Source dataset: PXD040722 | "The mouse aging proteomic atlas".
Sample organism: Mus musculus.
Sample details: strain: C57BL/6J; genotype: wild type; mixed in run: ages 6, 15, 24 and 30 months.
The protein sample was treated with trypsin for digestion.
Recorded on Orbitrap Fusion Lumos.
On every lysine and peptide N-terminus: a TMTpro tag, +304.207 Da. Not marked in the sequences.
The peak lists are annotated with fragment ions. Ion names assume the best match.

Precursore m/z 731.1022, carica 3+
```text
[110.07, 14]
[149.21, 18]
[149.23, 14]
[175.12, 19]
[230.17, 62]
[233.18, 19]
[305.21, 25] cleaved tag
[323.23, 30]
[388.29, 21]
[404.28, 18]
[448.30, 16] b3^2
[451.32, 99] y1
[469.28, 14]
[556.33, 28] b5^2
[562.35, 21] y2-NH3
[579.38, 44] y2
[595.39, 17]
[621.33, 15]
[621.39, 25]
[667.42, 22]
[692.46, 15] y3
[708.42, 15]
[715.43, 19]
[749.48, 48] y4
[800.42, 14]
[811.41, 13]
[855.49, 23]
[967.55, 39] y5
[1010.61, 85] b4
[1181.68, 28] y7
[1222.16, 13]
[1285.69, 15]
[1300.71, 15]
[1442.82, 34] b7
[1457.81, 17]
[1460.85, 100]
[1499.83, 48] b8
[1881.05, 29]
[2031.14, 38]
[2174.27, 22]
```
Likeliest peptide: KSADTLW(+31.99)GIQK, probability 90%
Modified residues: dioxidation on W7
Elemental formula: C80[13C]21H166N18[15N]6O28
Monoisotopic mass: 2190.2830 Da
Precursor mass error: +0.8 ppm
Share of listed intensity explained: 45%
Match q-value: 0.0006
Precursor neutral mass: 2190.285 Da